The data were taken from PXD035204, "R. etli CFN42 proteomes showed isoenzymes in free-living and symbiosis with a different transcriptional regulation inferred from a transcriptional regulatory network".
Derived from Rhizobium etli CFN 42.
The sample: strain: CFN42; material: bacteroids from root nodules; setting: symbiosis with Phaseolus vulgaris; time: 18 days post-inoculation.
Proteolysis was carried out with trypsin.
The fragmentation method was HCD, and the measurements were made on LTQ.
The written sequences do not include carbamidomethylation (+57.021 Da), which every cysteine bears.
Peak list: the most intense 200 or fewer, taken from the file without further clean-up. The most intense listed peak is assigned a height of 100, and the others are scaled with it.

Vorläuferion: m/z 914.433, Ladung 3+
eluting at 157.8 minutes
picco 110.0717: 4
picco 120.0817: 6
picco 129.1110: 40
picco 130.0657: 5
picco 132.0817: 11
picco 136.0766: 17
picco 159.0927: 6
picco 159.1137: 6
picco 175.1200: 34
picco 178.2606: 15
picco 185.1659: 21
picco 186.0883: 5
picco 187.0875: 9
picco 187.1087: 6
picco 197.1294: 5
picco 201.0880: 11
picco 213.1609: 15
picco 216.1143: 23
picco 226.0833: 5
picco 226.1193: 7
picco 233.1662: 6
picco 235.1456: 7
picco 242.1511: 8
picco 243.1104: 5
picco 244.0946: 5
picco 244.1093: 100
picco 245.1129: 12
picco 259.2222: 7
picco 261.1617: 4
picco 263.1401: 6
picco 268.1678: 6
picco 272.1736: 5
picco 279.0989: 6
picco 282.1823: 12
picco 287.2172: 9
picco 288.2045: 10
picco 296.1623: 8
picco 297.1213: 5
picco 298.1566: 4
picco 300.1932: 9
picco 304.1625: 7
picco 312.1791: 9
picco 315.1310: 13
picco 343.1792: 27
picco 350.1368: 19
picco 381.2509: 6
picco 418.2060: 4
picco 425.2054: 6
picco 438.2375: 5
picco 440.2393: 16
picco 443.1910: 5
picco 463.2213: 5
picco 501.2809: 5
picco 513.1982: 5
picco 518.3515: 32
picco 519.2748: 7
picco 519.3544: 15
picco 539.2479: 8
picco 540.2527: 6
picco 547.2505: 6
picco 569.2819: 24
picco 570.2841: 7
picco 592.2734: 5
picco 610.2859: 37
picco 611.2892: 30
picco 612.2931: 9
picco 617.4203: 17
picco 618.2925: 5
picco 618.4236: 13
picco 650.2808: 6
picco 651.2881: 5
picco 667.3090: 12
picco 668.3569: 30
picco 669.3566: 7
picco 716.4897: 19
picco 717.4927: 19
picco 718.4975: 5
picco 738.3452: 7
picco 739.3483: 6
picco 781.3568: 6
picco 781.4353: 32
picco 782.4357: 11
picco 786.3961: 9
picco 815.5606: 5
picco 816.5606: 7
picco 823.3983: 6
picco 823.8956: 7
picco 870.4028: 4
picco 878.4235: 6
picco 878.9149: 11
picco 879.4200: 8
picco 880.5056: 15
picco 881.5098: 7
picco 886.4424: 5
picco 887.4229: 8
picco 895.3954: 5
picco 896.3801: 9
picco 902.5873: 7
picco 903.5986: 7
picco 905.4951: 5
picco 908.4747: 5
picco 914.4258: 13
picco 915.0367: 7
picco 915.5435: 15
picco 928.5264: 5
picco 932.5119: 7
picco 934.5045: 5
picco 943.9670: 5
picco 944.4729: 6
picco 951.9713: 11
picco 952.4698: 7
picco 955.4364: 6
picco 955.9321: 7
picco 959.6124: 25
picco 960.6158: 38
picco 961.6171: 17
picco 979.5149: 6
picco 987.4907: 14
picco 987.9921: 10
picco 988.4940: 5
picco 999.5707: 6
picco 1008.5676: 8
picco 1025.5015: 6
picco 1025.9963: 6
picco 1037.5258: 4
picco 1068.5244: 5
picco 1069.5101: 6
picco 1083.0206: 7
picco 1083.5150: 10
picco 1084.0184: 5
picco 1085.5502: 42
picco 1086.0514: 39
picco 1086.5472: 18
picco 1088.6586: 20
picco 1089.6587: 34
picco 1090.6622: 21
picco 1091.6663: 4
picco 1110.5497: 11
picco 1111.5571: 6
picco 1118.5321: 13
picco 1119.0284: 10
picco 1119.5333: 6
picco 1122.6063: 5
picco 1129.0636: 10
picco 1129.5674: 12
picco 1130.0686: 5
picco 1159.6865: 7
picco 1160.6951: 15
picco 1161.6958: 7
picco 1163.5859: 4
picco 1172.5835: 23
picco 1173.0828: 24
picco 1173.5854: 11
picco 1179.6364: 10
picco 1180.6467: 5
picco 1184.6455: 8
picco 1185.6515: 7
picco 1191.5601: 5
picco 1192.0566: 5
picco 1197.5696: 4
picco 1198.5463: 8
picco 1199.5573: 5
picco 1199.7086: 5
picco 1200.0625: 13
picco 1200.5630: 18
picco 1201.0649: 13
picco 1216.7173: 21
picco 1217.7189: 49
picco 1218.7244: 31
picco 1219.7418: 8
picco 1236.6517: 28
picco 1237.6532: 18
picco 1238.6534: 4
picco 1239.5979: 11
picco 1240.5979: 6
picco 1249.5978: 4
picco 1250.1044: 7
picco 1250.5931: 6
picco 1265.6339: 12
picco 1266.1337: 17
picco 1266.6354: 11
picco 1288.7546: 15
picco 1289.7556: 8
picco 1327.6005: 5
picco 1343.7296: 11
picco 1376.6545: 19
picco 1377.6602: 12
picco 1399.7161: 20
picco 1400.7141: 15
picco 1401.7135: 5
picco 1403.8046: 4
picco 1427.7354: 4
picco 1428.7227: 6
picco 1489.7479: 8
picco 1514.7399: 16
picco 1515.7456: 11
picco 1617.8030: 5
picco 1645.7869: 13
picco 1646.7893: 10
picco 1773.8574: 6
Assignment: GWVYADYLQMDYGGNQVIVEQHR - almost certain, 99%
Molecular formula: C123H177N33O37S | Explained intensity: 34% | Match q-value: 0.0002 | Taxon: Rhizobium etli | Observed mass: 2740.277 Da | Order not fixed by the main ion series: G1-W2
Explained peaks: 175.1200 (y1), 312.1791 (y2), 440.2393 (y3), 569.2819 (y4), 668.3569 (y5), 781.4353 (y6), 880.5056 (y7), 1008.5676 (y8), 1122.6063 (y9), 1179.6364 (y10), 1236.6517 (y11), 1399.7161 (y12), 1514.7399 (y13), 1645.7869 (y14), 823.3983 (y14++), 1773.8574 (y15), 887.4229 (y15++), 943.9670 (y16++), 1025.5015 (y17++), 1083.0206 (y18++), 1118.5321 (y19++), 1200.0625 (y20++), 1249.5978 (y21++), 244.1093 (b2), 343.1792 (b3), 878.4235 (y15-H2O++), 878.9149 (y15-NH3++), 1191.5601 (y20-NH3++), 216.1143 (a2), 350.1368 (int YAD), 463.2213 (int ADYL), 513.1982 (int YADY), 110.0717 (immonium H), 136.0766 (immonium Y), 159.0927 (immonium W), 245.1129 (b2 isotope), 570.2841 (y4 isotope), 669.3566 (y5 isotope), 782.4357 (y6 isotope), 823.8956 (y14++ isotope), 879.4200 (y15-NH3++ isotope), 881.5098 (y7 isotope), 944.4729 (y16++ isotope), 1025.9963 (y17++ isotope), 1083.5150 (y18++ isotope), 1084.0184 (y18++ 2nd isotope), 1119.0284 (y19++ isotope), 1119.5333 (y19++ 2nd isotope), 1180.6467 (y10 isotope), 1192.0566 (y20-NH3++ isotope), 1200.5630 (y20++ isotope), 1201.0649 (y20++ 2nd isotope), 1237.6532 (y11 isotope), 1238.6534 (y11 2nd isotope), 1250.1044 (y21++ isotope), 1400.7141 (y12 isotope), 1401.7135 (y12 2nd isotope), 1515.7456 (y13 isotope), 1646.7893 (y14 isotope)